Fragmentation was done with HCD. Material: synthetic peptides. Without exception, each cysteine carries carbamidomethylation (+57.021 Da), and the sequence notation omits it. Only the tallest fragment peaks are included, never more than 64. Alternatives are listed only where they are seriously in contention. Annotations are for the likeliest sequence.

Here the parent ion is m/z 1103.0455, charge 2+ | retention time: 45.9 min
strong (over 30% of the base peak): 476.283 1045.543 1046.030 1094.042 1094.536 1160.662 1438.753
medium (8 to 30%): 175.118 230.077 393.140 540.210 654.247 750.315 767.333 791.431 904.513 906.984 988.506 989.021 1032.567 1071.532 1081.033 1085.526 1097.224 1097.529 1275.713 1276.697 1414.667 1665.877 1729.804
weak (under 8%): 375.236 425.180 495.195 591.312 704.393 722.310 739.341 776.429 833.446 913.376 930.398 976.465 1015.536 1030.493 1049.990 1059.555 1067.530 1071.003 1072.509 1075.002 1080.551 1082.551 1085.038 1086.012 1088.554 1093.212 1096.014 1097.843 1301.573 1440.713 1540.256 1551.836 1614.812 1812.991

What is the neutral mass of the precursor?
2204.076 Da, obtained as 2 × (m/z − 1.00728).

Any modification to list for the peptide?
No, none to report.

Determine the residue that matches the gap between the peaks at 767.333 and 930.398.
The residue mass of tyrosine (Y) is 163.063, which matches the gap of 163.065.

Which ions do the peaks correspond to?
175.118 is y1; 230.077 is b2; 375.236 is y3; 393.140 is b3; 425.180 is int. NYF; 476.283 is y4; 540.210 is b4; 591.312 is y5; 654.247 is b5; 704.393 is y6; 739.341 is a6; 750.315 is b6-NH3; 767.333 is b6; 776.429 is y13++; 791.431 is y7; 833.446 is y14++; 904.513 is y8; 906.984 is y15++; 913.376 is b7-NH3; 930.398 is b7; 988.506 is y16++; 1015.536 is y9-NH3; 1032.567 is y9; 1045.543 is y17++; 1094.042 is prec-H2O++; 1094.536 is prec-NH3++; 1160.662 is y10; 1301.573 is b10; 1414.667 is b11; 1438.753 is y12; 1551.836 is y13; 1665.877 is y14; 1729.804 is b14

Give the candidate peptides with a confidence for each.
{"DNYFNIYDKQLSLDTSIR": "99%"}